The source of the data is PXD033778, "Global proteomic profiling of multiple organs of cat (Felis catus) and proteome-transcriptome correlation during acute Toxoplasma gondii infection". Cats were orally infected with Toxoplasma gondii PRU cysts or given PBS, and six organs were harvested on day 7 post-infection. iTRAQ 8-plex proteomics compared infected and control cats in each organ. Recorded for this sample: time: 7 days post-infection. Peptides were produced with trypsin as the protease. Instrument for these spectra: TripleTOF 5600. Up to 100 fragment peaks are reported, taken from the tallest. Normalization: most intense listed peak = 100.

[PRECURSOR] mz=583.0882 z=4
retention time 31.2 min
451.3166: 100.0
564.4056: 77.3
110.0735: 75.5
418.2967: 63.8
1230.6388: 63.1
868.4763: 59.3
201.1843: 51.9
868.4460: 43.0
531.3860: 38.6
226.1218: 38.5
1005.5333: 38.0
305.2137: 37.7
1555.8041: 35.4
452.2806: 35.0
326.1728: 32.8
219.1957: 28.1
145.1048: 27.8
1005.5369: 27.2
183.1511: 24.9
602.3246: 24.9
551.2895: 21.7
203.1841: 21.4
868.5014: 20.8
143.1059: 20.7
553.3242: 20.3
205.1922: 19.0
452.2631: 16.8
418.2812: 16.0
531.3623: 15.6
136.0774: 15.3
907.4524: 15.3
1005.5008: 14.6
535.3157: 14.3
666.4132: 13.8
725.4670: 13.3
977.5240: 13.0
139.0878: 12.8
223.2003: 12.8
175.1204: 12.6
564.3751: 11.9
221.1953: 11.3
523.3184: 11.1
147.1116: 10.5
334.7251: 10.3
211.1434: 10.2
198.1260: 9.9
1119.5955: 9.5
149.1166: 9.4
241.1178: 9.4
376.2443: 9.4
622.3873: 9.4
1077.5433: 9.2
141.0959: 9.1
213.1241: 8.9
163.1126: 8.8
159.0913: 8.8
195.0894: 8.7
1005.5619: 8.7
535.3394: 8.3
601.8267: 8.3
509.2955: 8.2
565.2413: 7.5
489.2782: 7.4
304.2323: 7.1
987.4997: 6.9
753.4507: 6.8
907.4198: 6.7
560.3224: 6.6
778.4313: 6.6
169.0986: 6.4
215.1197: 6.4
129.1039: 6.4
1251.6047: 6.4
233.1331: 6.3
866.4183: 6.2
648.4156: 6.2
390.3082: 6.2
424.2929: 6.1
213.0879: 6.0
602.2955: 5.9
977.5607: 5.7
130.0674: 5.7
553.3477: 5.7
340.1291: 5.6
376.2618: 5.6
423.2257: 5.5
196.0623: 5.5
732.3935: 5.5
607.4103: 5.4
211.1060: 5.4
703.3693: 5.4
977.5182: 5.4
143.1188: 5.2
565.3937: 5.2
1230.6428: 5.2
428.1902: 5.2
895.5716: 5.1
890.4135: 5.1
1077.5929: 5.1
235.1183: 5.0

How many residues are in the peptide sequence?
The peptide is 15 residues long.

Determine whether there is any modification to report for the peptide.
Yes, this peptide carries an iTRAQ 8-plex tag on the N-terminus and an iTRAQ 8-plex tag on K15.

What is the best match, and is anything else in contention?
(itraq8)-FTISDHPQPIDPLLK(itraq8)
P(correct): 0.99

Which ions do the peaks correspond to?
Imm-H = 110.0735; cleaved tag = 305.2137; internal PID = 326.1728; internal PIDP = 423.2257; a1 = 424.2929; y1 = 451.3166; b1 = 452.2806; b2-18 = 535.3157; b2 = 553.3242; y2 = 564.4056; b3 = 666.4132; b4 = 753.4507; b5 = 868.4763; b6 = 1005.5333; b8 = 1230.6428; b11 = 1555.8041

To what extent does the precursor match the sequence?
From the calculated m/z, 583.0898, an error of -2.8 ppm follows.

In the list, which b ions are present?
b1, b2, b3, b4, b5, b6, b8 and b11.